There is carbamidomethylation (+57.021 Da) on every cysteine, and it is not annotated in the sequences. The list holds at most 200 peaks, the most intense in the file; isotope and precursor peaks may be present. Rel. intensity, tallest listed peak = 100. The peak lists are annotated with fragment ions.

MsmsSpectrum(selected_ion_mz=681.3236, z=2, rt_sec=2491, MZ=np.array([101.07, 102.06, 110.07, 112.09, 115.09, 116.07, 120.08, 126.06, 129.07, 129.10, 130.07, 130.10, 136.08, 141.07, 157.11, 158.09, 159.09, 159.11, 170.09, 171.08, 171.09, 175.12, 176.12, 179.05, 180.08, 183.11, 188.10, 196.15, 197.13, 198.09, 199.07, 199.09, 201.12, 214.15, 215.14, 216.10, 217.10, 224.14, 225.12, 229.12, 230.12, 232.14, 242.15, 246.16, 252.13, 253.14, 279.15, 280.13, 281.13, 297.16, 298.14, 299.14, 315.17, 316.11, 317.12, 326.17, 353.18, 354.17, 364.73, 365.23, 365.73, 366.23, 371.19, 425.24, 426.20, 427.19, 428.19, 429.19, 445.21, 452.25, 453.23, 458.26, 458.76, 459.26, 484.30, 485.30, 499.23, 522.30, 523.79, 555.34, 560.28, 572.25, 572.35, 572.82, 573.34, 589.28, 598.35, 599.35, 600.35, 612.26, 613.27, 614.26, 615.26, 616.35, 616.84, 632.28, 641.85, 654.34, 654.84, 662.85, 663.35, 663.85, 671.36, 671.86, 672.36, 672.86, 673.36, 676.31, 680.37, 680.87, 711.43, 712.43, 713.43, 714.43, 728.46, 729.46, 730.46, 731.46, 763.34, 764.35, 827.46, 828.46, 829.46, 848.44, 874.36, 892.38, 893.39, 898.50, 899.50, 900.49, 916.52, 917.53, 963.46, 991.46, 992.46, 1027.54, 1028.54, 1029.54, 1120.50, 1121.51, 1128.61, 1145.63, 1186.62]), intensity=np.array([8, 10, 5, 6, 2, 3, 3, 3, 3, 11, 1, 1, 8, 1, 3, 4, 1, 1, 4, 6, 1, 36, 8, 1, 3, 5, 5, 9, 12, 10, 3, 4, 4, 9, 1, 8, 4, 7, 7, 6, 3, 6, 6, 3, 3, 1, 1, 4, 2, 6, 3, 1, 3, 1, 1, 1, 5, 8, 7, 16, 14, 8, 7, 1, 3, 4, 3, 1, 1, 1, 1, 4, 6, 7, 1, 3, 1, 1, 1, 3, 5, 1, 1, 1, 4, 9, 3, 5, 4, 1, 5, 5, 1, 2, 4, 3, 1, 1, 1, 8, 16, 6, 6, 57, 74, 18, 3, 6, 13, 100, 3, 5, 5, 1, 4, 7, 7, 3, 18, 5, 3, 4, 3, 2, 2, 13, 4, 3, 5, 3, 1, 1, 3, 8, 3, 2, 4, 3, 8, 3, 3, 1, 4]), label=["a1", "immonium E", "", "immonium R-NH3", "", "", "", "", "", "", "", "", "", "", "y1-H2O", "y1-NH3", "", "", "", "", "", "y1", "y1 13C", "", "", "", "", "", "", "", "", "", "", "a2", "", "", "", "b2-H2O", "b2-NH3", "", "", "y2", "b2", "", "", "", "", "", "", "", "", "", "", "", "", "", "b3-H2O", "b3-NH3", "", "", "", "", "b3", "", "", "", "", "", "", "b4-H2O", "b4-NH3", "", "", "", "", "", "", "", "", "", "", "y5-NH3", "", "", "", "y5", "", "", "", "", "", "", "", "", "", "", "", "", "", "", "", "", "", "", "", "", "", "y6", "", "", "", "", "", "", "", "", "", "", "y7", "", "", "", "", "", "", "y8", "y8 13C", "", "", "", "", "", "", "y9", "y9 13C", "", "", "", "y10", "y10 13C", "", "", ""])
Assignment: QLEVESSPMEGR (secure, 99%)
Formula: C55H92N16O22S; Explained intensity: 23%; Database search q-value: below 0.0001; Protein: Uncharacterized protein (BN1205_067630, B9PMQ4); Protein positions: 23-34; Neutral mass: 1360.633 Da

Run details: Sample: Toxoplasma gondii RH. Sample details: strain: RH; material: tachyzoites (purified from human foreskin fibroblasts); treatment: biotin 160 µM; time: 18 h; medium: D10 medium on human foreskin fibroblasts; extract: streptavidin pull-down of biotinylated proteins, on-bead trypsin digest. The proteins underwent trypsin digestion. Instrument: Q Exactive.